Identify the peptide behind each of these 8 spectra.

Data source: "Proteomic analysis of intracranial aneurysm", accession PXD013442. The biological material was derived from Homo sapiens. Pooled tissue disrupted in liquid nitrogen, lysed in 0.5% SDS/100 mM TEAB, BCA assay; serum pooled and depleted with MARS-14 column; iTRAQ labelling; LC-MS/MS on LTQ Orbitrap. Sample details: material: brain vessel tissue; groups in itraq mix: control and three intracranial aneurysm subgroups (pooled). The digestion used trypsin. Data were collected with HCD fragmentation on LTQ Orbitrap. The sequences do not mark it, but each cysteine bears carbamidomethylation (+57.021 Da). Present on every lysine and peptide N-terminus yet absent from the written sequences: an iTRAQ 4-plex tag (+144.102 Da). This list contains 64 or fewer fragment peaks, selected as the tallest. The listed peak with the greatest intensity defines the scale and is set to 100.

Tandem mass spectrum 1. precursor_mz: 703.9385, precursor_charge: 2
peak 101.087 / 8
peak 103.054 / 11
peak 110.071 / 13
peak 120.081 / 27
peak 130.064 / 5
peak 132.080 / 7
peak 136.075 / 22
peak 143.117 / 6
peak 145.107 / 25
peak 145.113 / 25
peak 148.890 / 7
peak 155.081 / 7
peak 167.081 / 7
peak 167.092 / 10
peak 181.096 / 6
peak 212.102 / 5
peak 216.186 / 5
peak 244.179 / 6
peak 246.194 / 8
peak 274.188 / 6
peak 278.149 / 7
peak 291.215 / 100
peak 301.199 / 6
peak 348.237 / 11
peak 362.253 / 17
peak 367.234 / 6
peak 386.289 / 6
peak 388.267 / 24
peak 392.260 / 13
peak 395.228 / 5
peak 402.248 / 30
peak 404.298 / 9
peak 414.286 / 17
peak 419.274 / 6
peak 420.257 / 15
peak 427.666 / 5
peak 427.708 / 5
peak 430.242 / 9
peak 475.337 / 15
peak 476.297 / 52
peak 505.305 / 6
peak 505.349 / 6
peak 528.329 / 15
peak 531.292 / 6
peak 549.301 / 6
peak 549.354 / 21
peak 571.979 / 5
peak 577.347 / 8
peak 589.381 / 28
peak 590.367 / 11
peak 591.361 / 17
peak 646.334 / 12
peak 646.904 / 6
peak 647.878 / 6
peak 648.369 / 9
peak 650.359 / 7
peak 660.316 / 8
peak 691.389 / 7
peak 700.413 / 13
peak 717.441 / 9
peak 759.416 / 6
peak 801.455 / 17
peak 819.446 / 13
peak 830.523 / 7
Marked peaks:
291.215	y1
419.274	y2
476.297	y3
589.381	y4
717.441	y5
830.523	y6
244.179	b1
414.286	b3
577.347	b4
274.188	y1-NH3
402.248	y2-NH3
700.413	y5-NH3
216.186	a1
386.289	a3
549.354	a4
136.075	imm Y
Peptide: VLGYIQLGQK
Reliability: 99%
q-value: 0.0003

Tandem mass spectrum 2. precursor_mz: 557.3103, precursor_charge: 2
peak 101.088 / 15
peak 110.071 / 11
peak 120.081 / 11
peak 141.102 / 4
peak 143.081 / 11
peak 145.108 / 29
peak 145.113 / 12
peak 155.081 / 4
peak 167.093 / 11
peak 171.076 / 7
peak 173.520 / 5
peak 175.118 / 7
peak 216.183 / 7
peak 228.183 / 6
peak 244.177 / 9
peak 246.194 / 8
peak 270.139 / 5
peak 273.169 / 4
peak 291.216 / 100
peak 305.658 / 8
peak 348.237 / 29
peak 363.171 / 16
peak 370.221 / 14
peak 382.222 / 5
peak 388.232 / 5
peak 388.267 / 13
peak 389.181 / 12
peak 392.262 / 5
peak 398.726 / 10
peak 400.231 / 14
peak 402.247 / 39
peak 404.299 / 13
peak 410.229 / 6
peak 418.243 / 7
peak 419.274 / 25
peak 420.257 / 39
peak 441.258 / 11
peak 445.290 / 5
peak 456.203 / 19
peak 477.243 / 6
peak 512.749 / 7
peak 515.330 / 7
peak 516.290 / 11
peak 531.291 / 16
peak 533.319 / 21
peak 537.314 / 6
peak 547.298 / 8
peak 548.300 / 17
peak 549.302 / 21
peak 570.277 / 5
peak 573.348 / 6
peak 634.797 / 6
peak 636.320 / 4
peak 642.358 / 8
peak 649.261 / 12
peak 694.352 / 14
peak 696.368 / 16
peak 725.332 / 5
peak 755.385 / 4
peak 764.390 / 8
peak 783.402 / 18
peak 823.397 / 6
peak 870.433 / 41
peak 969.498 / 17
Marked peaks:
291.216	y1
420.257	y2
549.302	y3
696.368	y4
783.402	y5
870.433	y6
244.177	b1
418.243	b3
694.352	b5
823.397	b6
402.247	y2-H2O
531.291	y3-H2O
400.231	b3-H2O
547.298	b4-H2O
216.183	a1
548.300	p-H2O^2+
120.081	imm F
145.108	whole tag
Peptide: VSSFEEK
Reliability: 90%
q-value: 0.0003

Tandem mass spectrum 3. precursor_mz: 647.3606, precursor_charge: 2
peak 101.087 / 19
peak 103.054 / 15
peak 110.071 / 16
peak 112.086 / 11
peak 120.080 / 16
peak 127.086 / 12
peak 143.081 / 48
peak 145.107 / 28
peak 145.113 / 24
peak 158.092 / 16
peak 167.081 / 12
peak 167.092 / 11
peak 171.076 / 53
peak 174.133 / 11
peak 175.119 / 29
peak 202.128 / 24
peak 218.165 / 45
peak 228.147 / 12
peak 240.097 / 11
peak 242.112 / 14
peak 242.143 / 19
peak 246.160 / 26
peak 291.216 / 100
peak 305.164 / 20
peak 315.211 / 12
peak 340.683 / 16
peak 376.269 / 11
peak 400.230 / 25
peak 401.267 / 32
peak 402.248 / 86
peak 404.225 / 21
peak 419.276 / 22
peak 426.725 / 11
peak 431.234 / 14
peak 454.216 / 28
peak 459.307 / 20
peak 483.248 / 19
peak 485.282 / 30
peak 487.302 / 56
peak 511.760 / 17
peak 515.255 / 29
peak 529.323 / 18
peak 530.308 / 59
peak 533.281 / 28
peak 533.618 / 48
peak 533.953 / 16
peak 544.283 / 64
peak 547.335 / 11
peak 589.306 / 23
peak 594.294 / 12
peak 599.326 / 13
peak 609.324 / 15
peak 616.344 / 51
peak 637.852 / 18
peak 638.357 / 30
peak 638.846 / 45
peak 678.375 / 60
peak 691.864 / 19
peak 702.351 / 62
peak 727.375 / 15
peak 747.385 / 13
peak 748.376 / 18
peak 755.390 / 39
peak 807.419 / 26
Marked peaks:
291.216	y1
419.276	y2
547.335	y3
678.375	y4
807.419	y5
246.160	b1
487.302	b3
616.344	b4
747.385	b5
401.267	y2-H2O
402.248	y2-NH3
529.323	y3-H2O
530.308	y3-NH3
218.165	a1
459.307	a3
638.357	p-H2O^2+
638.846	p-NH3^2+
Peptide: TIQEMQQK
Reliability: 99%
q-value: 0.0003

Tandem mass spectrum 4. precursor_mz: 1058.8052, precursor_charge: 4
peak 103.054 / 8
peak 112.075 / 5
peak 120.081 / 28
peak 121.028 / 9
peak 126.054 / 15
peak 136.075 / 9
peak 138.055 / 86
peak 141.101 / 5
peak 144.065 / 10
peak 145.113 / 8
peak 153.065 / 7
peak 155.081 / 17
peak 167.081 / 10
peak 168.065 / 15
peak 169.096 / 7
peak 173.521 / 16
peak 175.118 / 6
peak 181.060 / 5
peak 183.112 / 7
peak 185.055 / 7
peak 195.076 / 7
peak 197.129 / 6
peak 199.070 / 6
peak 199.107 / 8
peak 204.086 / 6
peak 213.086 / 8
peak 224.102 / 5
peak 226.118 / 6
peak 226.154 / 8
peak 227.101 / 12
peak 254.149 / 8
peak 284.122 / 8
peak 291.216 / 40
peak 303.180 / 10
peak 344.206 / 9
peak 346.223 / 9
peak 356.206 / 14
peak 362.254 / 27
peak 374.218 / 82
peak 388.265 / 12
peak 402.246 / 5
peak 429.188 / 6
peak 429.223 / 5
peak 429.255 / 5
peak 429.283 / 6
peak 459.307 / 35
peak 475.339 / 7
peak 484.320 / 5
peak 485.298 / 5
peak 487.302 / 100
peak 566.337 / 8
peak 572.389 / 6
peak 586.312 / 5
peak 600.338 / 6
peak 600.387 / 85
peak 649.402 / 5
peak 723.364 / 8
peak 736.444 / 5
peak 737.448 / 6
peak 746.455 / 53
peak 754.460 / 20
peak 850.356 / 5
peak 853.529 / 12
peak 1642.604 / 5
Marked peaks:
291.216	y1
362.254	y2
475.339	y3
649.402	y5
746.455	y6
600.338	y10^2+
736.444	y11^2+
303.180	b2
374.218	b3
487.302	b4
600.387	b5
754.460	b7
853.529	b8
356.206	b3-H2O
346.223	a3
459.307	a4
572.389	a5
155.081	internal-PG
197.129	internal-VP
199.107	internal-PE-CO
226.118	internal-QP
227.101	internal-PE
254.149	internal-PGV
402.246	internal-EK
120.081	imm F
Peptide: ASAILPGVLGSETLSNEVFQESEEEKQPEVPSSLAK
Reliability: 90%
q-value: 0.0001

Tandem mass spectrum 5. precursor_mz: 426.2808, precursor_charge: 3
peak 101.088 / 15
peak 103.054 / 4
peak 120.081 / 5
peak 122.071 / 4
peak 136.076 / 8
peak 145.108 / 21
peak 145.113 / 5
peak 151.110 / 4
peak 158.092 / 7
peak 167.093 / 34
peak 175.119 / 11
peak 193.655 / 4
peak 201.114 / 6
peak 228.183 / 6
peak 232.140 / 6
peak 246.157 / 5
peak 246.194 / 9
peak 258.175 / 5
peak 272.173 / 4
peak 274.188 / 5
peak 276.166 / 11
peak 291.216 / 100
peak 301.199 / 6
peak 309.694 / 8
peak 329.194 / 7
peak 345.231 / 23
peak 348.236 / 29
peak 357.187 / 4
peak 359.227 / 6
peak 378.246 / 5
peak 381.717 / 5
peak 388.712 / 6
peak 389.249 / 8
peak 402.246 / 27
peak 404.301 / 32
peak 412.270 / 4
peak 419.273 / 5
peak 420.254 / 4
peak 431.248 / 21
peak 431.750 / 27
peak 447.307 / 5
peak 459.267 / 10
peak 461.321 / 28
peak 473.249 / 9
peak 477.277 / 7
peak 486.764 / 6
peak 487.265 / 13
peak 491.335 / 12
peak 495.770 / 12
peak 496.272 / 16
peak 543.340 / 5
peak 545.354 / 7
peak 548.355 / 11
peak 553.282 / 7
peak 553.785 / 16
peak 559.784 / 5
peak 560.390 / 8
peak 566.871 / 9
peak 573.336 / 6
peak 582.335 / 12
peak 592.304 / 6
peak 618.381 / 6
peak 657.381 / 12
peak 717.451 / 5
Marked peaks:
291.216	y1
404.301	y2
461.321	y3
560.390	y4
232.140	b1
618.381	b4
309.694	b4^2+
717.451	b5
359.227	b5^2+
274.188	y1-NH3
145.108	whole tag
Peptide: SKGGVVGIK
Reliability: 99%
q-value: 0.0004

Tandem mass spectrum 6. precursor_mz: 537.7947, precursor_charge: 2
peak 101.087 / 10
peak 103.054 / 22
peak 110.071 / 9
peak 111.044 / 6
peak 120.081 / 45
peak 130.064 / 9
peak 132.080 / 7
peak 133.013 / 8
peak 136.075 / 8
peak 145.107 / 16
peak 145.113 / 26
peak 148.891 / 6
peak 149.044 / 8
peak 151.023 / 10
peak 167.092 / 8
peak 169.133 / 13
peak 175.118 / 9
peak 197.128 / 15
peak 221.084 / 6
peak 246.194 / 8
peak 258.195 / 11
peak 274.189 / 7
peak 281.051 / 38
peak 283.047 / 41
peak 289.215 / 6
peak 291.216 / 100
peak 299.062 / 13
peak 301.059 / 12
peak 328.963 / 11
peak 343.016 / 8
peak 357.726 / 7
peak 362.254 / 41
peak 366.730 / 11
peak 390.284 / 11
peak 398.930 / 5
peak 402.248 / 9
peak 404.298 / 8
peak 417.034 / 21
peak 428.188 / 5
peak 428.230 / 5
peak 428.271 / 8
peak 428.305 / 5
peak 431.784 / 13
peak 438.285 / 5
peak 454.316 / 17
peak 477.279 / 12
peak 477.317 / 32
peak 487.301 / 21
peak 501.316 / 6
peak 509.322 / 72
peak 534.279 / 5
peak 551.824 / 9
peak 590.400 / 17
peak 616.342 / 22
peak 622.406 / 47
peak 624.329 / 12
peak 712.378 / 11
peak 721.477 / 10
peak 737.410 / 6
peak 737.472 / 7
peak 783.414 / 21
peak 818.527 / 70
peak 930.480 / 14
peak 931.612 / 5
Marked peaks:
175.118	y1
712.378	y5
783.414	y6
624.329	b4
737.410	b5
120.081	imm F
136.075	imm Y
Peptide: FAFNLYR
Reliability: 90%
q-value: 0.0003

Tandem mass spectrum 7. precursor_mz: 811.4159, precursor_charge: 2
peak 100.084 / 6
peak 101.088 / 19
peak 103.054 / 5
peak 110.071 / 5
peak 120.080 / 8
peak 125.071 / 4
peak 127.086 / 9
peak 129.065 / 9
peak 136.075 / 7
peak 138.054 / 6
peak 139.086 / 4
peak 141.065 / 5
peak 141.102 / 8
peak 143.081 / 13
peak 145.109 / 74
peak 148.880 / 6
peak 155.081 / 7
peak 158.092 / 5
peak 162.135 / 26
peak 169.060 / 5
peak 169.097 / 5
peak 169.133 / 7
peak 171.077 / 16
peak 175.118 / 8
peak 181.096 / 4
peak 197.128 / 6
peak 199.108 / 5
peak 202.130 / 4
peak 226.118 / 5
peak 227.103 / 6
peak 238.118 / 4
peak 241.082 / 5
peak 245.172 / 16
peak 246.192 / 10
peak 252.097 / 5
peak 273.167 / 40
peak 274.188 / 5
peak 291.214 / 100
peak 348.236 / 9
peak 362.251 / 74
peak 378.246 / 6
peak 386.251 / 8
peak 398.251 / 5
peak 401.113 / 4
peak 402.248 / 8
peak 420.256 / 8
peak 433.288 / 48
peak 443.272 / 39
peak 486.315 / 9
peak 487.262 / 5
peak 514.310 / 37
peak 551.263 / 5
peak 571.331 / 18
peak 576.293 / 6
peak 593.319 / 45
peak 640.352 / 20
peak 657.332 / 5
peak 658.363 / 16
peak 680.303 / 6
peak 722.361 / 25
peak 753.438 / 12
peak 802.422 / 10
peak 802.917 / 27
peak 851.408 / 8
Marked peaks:
291.214	y1
362.251	y2
433.288	y3
593.319	y4
722.361	y5
851.408	y6
273.167	b1
386.251	b2
443.272	b3
514.310	b4
571.331	b5
658.363	b6
274.188	y1-NH3
576.293	y4-NH3
640.352	b6-H2O
753.438	b7-H2O
245.172	a1
486.315	a4
802.422	p-H2O^2+
802.917	p-NH3^2+
129.065	internal-GA
143.081	internal-AA
145.109	whole tag
Peptide: QLGAGSIEECAAK
Reliability: 90%
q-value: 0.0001

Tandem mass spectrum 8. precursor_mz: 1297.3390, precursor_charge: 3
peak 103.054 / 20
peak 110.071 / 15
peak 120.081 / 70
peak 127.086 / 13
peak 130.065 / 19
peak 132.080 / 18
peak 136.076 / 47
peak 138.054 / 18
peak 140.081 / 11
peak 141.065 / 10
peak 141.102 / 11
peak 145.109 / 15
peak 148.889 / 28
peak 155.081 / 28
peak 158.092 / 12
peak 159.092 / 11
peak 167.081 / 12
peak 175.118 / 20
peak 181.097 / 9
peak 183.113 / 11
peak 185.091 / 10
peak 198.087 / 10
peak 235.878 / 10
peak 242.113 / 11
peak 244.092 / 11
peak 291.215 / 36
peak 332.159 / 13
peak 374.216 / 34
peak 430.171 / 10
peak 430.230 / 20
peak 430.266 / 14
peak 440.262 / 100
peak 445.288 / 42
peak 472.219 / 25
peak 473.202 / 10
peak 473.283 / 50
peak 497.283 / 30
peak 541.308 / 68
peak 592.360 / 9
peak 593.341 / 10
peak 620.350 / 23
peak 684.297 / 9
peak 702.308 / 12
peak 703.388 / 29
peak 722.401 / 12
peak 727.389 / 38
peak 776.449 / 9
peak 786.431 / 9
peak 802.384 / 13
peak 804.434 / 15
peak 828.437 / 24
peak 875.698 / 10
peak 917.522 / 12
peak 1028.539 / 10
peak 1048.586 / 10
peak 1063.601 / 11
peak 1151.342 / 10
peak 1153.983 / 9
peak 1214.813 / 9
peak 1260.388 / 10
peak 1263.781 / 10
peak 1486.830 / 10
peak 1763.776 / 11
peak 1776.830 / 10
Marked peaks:
175.118	y1
440.262	y4
541.308	y5
727.389	y6
828.437	y7
374.216	b3
473.283	b4
620.350	b5
1063.601	b9
158.092	y1-NH3
703.388	b6-H2O
804.434	b7-H2O
917.522	b8-H2O
445.288	a4
592.360	a5
127.086	internal-PG-CO
155.081	internal-PG
242.113	internal-PGS
472.219	internal-PPYN
702.308	internal-PPYNTE
120.081	imm F
136.076	imm Y
159.092	imm W
145.109	whole tag
Peptide: ATGVFTTLQPGSSIPPYNTEVTETTIVITWTPAPR
Reliability: 90%
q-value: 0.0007